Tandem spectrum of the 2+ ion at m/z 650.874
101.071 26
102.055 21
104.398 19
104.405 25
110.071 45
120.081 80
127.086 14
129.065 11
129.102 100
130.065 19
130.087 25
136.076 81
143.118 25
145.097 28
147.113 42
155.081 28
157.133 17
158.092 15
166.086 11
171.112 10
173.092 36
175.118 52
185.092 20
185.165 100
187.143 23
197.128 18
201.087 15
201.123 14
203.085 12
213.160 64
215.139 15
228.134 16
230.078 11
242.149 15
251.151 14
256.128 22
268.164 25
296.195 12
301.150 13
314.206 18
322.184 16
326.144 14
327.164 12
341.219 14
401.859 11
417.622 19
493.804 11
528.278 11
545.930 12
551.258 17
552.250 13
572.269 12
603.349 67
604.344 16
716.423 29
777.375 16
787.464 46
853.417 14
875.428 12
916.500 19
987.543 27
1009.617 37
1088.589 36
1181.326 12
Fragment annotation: y1-H2O (129.102), y1-NH3 (130.087), y1 (147.113), a2 (185.165), b2 (213.160), int. LGG (228.134), int. ALG (242.149), b3-H2O (296.195), b3 (314.206), y7 (603.349), y8 (716.423), y9 (787.464), y10 (916.500), y11 (987.543), y12 (1088.589)
Candidates:
1) VLTAQ[Deamidated]ALGGTGALK (confidence 99%)
Modified residues: deamidation on Q5
Elemental formula: C57H101N15O19
Theoretical neutral mass: 1299.7398 Da
Intensity explained: 37%
Organism: Bordetella bronchiseptica
Precursor neutral mass: 1299.733 Da
Order not fixed by the main ion series: V1-L2, G8-L13

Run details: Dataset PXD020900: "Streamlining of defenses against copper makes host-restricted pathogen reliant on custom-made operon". The sample derives from Bordetella bronchiseptica. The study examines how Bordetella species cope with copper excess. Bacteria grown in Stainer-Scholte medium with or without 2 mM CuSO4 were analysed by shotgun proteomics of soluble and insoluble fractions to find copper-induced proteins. Sample details: material: cells; medium: Stainer-Scholte medium. Peptides were produced with trypsin as the protease. Instrument used: Q Exactive.